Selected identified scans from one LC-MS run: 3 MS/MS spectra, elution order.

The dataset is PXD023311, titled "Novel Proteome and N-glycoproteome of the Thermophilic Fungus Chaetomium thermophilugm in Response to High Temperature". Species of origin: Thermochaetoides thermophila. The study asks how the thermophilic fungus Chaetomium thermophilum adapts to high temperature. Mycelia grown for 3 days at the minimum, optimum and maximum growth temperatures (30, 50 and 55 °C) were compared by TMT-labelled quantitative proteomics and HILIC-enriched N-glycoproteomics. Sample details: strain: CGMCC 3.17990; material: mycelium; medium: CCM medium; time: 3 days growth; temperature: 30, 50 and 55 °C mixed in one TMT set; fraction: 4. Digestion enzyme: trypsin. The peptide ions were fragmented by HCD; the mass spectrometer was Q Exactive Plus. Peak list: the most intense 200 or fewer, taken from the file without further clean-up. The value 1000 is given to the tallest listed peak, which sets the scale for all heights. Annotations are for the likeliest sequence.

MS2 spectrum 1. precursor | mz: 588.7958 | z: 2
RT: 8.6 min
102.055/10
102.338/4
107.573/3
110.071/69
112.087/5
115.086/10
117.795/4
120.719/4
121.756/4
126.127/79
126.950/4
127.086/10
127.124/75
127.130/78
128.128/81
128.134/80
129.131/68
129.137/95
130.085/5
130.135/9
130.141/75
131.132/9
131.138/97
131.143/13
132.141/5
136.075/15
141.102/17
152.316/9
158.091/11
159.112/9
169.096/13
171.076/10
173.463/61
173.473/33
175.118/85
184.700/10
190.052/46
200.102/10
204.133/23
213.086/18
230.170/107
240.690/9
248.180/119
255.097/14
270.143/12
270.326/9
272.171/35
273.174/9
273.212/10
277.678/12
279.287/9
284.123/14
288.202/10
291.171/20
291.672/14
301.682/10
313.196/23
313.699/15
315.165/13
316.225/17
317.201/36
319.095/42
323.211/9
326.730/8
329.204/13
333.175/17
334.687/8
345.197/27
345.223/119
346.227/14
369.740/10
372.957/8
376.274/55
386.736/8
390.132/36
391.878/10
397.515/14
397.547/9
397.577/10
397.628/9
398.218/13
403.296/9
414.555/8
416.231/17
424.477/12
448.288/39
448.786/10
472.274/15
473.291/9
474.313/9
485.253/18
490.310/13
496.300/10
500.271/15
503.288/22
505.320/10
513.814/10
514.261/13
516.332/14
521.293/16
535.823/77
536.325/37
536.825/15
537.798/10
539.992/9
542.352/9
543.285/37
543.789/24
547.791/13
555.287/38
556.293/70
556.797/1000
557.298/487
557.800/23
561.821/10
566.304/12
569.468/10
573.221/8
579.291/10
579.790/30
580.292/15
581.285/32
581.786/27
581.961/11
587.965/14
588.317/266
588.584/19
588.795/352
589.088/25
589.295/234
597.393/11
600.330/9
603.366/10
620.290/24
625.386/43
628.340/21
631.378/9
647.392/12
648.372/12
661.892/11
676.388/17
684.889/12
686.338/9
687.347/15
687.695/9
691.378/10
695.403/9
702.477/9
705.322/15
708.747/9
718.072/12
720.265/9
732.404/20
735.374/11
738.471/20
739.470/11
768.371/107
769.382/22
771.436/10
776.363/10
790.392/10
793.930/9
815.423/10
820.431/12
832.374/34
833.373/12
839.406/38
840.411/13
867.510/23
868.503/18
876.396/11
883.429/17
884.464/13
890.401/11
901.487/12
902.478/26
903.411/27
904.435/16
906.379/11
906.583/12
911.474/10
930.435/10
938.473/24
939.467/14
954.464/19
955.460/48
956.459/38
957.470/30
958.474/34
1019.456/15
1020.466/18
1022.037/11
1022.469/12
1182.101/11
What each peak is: imm R-17 = 112.087, tag reporter = 126.127, tag reporter = 127.124, tag reporter = 127.130, tag reporter = 128.128, tag reporter = 128.134, tag reporter = 129.131, tag reporter = 129.137, tag reporter = 130.135, tag reporter = 130.141, tag reporter = 131.132, tag reporter = 131.138, tag reporter = 131.143, tag reporter 13C = 132.141, y1-17 = 158.091, y1 = 175.118, cleaved tag = 230.170, a1 = 317.201, b1 = 345.197, y3 = 345.223, y3 13C = 346.227, b3-64 = 485.253, b4-64 = 556.293, parent-64^2 = 556.797, parent-64^2 13C = 557.298, parent-64^2 13C2 = 557.800, parent-18^2 = 579.790, parent-18^2 13C = 580.292, parent^2 = 588.795, parent^2 13C = 589.295, b4 = 620.290, y6 = 628.340, b6-64 = 768.371, b6 = 832.374, b6 13C = 833.373, b7-64 = 839.406, b7-64 13C = 840.411, b7 = 903.411, b8-64 = 938.473
Possible identities:
1. [TMT6plex]-DGM[Oxidation]APDAVR (prob. 0.90)

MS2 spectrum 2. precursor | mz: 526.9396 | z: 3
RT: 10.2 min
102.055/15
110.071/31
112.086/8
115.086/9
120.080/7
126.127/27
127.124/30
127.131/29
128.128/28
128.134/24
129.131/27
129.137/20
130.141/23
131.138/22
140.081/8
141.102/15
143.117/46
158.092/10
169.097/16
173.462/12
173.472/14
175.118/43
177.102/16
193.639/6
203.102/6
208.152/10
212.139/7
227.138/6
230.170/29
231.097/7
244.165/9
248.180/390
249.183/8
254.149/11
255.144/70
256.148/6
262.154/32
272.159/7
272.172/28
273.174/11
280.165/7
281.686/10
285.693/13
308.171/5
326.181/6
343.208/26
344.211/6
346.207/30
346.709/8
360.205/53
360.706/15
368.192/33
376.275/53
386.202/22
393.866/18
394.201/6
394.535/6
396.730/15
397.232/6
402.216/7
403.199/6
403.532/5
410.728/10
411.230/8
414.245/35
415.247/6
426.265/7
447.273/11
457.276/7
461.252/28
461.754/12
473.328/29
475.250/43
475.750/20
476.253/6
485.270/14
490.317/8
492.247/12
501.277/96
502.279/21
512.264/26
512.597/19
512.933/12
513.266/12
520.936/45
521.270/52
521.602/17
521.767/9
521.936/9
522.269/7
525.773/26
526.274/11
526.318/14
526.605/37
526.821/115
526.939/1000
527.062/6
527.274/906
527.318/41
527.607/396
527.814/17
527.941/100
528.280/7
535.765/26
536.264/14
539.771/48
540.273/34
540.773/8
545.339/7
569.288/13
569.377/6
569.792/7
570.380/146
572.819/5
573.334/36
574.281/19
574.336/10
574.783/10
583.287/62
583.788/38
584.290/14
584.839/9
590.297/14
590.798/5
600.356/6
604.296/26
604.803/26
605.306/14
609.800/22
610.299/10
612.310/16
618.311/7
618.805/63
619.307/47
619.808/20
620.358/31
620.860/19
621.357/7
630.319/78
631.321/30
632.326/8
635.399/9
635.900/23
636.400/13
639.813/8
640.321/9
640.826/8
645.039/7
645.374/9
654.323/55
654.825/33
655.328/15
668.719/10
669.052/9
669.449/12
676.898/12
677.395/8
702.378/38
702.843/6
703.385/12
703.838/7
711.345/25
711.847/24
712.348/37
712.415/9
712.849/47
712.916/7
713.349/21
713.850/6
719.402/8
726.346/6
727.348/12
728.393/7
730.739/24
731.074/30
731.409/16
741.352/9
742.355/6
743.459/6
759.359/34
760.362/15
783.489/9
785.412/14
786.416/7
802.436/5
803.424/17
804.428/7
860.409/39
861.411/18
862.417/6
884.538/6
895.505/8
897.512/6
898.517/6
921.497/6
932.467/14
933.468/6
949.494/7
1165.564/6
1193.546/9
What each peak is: imm E = 102.055, imm R-17 = 112.086, imm F = 120.080, tag reporter = 126.127, tag reporter = 127.124, tag reporter = 127.131, tag reporter = 128.128, tag reporter = 128.134, tag reporter = 129.131, tag reporter = 129.137, tag reporter = 130.141, tag reporter = 131.138, int. AP-28 = 141.102, y1-17 = 158.092, int. AP = 169.097, y1 = 175.118, b1^2 = 193.639, int. ET-28 = 203.102, cleaved tag = 230.170, int. ET = 231.097, y2-17 = 255.144, y2-17 13C = 256.148, y2 = 272.172, y2 13C = 273.174, y3-17 = 326.181, y3 = 343.208, y3 13C = 344.211, b4^2 = 360.205, b4^2 13C = 360.706, b5-17^2 = 402.216, b5^2 = 410.728, b5^2 13C = 411.230, y4 = 414.245, y4 13C = 415.247, b2-17 = 426.265, b6^2 = 475.250, b6^2 13C = 475.750, b6^2 13C2 = 476.253, y5 = 501.277, y5 13C = 502.279, parent-18^3 = 520.936, parent-18^3 13C = 521.270, parent-18^3 13C2 = 521.602, parent-18^3 13C3 = 521.936, parent^3 = 526.939, parent^3 13C = 527.274, parent^3 13C2 = 527.607, parent^3 13C3 = 527.941, b7^2 = 539.771, b7^2 13C = 540.273, b7^2 13C2 = 540.773, b3-17 = 573.334, b8-18^2 = 574.281, b3-17 13C = 574.336, b8-18^2 13C = 574.783, b8^2 = 583.287, b8^2 13C = 583.788, b8^2 13C2 = 584.290, b9-18^2 = 609.800, b9-18^2 13C = 610.299, y6-18 = 612.310, b9^2 = 618.805, b9^2 13C = 619.307, b9^2 13C2 = 619.808, y6 = 630.319, y6 13C = 631.321, y6 13C2 = 632.326, b10^2 = 654.323, b10^2 13C = 654.825, b10^2 13C2 = 655.328, b4-17 = 702.378, b11^2 = 702.843, b4-17 13C = 703.385, b4 = 719.402, y7-18 = 741.352, y7-18 13C = 742.355, y7 = 759.359, y7 13C = 760.362, b5-18 = 802.436, b5-17 = 803.424, b5-17 13C = 804.428, y8 = 860.409, y8 13C = 861.411, y8 13C2 = 862.417, a6 = 921.497, b6-17 = 932.467, b6-17 13C = 933.468, b6 = 949.494, b8 = 1165.564, y11 = 1193.546
Possible identities:
1. [TMT6plex]-RGFETEESAAPR (prob. 0.99)

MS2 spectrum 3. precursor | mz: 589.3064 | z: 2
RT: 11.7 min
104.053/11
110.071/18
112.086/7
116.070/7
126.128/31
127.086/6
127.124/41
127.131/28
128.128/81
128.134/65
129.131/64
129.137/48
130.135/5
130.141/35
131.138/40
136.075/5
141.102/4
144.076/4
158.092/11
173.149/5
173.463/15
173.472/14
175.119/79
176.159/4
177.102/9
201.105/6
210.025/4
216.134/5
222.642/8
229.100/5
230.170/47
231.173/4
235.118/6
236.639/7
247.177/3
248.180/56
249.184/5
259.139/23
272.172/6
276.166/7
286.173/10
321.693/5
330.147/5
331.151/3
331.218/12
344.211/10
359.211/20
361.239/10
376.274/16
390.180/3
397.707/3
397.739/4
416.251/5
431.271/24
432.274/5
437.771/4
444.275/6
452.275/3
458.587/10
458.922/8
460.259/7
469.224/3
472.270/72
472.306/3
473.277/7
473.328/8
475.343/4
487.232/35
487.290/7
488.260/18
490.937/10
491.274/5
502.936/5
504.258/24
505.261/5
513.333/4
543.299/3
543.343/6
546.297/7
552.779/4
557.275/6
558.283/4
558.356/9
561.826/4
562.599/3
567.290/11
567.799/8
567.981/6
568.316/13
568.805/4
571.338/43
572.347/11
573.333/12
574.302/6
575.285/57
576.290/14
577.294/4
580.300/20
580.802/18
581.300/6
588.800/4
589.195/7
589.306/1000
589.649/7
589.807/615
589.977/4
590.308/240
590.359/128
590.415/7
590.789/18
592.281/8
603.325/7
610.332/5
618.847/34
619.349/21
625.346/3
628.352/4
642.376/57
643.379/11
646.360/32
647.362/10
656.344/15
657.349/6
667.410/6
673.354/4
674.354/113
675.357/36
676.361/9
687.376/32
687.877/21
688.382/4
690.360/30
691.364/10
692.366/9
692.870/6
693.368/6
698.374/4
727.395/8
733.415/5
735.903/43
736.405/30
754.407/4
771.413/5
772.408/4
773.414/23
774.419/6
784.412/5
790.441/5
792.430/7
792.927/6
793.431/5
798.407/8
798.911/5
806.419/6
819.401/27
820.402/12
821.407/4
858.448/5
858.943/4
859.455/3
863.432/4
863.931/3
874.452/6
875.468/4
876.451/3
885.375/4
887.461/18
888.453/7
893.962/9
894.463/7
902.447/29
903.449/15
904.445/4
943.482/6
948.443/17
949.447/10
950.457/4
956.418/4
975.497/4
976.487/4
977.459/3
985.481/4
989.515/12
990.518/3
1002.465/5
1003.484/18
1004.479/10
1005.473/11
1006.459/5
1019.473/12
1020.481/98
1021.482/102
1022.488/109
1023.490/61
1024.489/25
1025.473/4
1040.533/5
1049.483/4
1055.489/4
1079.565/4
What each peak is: imm M = 104.053, imm R-17 = 112.086, tag reporter = 126.128, tag reporter = 127.124, tag reporter = 127.131, tag reporter = 128.128, tag reporter = 128.134, tag reporter = 129.131, tag reporter = 129.137, tag reporter = 130.135, tag reporter = 130.141, tag reporter = 131.138, y1-17 = 158.092, y1 = 175.119, cleaved tag = 230.170, cleaved tag 13C = 231.173, y2-17 = 259.139, y2 = 276.166, int. PMT = 330.147, a1 = 331.218, b1 = 359.211, y3-17 = 390.180, a2 = 460.259, y4-17 = 487.232, b2 = 488.260, y4 = 504.258, y4 13C = 505.261, b3-18 = 557.275, b3-18 13C = 558.283, b3 = 575.285, b3 13C = 576.290, b3 13C2 = 577.294, parent-18^2 = 580.300, parent-18^2 13C = 580.802, parent-18^2 13C2 = 581.300, parent^2 = 589.306, parent^2 13C = 589.807, parent^2 13C2 = 590.308, y5 = 603.325, a4 = 646.360, a4 13C = 647.362, b4-18 = 656.344, b4-18 13C = 657.349, b4 = 674.354, b4 13C = 675.357, b4 13C2 = 676.361, y6 = 690.360, y6 13C = 691.364, y6 13C2 = 692.366, y6 13C3 = 693.368, b5 = 771.413, y7 = 819.401, y7 13C = 820.402, y7 13C2 = 821.407, a6 = 874.452, b6 = 902.447, b6 13C = 903.449, b6 13C2 = 904.445, a7 = 975.497, b7-18 = 985.481, b7 = 1003.484
Possible identities:
1. [TMT6plex]-EESVPMTR (prob. 0.99)